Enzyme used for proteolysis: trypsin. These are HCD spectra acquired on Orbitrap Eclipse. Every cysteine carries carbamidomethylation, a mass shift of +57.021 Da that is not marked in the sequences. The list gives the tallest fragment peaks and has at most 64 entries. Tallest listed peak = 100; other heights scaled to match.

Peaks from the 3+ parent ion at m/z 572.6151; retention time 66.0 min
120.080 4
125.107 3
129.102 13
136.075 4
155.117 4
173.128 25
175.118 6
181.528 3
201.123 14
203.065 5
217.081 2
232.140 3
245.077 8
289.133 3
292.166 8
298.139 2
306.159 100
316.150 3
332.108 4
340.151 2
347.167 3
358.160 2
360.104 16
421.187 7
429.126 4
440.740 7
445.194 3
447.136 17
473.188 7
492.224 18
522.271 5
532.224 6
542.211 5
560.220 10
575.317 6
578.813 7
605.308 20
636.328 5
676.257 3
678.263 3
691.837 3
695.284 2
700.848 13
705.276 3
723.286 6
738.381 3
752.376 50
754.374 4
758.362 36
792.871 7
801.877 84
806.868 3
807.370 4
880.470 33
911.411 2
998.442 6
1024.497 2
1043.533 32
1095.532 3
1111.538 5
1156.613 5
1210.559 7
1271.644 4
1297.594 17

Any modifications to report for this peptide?
No.

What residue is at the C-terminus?
Arginine, symbol R.

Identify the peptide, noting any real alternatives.
LSDEDLYKFLADMR
Reliability: 99%

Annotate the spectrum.
imm F 120.080
imm Y 136.075
a_2 173.128
y_1 175.118
b_2 201.123
int. SD 203.065
int. DE-CO 217.081
int. DE 245.077
y_2-NH3 289.133
int. YK 292.166
b_3-H2O 298.139
y_2 306.159
b_3 316.150
int. SDE 332.108
int. EDL-H2O 340.151
int. EDL 358.160
int. DED 360.104
y_3 421.187
y_7++ 440.740
b_4 445.194
int. SDED 447.136
int. DEDL 473.188
y_4 492.224
y_8++ 522.271
a_5 532.224
b_5-H2O 542.211
b_5 560.220
y_9++ 578.813
y_5 605.308
y_10++ 636.328
y_11-H2O++ 691.837
y_11++ 700.848
y_6 752.376
y_12++ 758.362
y_13-H2O++ 792.871
y_13++ 801.877
y_7 880.470
y_8 1043.533
b_9 1111.538
y_9 1156.613
y_10 1271.644

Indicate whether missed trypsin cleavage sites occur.
It contains 1, located after K8.

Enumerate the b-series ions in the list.
b2, b3, b4, b5 and b9.

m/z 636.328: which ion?
The ion observed at m/z 636.328 is y_10++. It represents the last 10 residues (DLYKFLADMR), charge 2+.

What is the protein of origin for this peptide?
Dedicator of cytokinesis protein 7 (DOCK7, Q96N67), residues 480 to 493.